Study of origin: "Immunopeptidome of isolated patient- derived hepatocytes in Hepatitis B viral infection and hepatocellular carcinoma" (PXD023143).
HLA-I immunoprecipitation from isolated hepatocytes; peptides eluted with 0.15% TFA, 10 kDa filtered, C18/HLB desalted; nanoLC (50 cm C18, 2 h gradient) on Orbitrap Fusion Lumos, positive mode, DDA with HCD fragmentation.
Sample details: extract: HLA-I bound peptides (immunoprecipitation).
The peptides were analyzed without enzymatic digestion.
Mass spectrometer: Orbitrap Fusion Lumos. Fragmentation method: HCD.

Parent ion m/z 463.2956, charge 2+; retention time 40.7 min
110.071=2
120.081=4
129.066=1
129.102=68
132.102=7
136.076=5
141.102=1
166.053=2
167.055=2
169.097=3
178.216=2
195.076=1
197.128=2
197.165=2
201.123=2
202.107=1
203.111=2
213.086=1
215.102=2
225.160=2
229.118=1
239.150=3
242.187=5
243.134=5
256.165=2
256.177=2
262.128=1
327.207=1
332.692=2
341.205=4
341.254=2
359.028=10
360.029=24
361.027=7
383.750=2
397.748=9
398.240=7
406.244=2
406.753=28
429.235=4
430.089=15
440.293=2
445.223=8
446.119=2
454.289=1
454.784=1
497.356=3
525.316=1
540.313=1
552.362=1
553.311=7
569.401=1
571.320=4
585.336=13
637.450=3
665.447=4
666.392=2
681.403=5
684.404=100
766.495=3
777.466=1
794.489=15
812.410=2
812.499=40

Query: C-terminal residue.
Leucine or isoleucine (L/I).

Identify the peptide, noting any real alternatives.
1. IKVRPAEL 0.99

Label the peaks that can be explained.
132.102 [y1], 141.102 [internal PA-CO], 169.097 [internal PA], 225.160 [b2-NH3], 242.187 [b2], 243.134 [y2-H2O], 256.177 [internal VR], 341.254 [b3], 397.748 [b7++], 398.240 [y7-NH3++], 406.753 [y7++], 429.235 [y4], 454.289 [prec-H2O++], 454.784 [prec-NH3++], 497.356 [b4], 585.336 [y5], 637.450 [a6], 665.447 [b6], 666.392 [y6-H2O], 684.404 [y6], 766.495 [a7], 777.466 [b7-NH3], 794.489 [b7], 812.499 [y7]

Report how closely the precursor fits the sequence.
Using the theoretical m/z of 463.2951, one obtains an error of +1.1 ppm.